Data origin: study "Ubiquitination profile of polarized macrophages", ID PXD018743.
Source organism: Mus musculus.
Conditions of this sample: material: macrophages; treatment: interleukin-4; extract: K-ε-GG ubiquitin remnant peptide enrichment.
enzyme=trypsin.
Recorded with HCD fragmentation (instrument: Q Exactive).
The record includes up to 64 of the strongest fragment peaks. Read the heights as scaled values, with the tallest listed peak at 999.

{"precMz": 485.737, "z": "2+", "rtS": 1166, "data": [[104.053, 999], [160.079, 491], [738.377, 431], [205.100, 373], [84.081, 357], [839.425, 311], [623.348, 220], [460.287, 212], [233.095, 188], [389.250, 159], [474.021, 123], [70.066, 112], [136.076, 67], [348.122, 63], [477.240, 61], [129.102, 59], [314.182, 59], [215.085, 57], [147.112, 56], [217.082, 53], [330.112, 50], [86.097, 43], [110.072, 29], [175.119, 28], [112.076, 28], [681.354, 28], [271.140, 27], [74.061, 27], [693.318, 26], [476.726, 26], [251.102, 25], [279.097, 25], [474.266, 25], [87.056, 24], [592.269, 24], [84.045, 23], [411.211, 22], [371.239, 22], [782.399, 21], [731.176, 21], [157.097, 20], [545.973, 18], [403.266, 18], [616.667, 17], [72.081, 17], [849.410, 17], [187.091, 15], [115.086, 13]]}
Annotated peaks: 74.061 = imm(T) | 84.081 = imm(K-NH3) | 104.053 = imm(M) | 129.102 = y1-H2O | 136.076 = imm(Y) | 147.112 = y1 | 205.100 = a2 | 215.085 = b2-H2O | 217.082 = int TD | 233.095 = b2 | 251.102 = int DY-CO | 279.097 = int DY | 314.182 = int AK[GG] | 330.112 = b3-H2O | 348.122 = b3 | 371.239 = y2-H2O | 389.250 = y2 | 411.211 = y6-H2O^2 | 460.287 = y3 | 476.726 = precursor-H2O^2 | 592.269 = int DYAK[GG] | 623.348 = y4 | 738.377 = y5 | 839.425 = y6
Proposed peptides:
1) MTDYAK[GG]K | 0.99
Modifications: a diglycine remnant of ubiquitin on K6
Formula: C41H67N11O14S
Calculated mass: 969.4590 Da
Explained intensity: 76%
Bonds covered: 6 of 6
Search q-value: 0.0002
Protein match: 26S proteasome non-ATPase regulatory subunit 8 (Psmd8, Q9CX56)
Protein positions: 302-308
Order taken from the database: none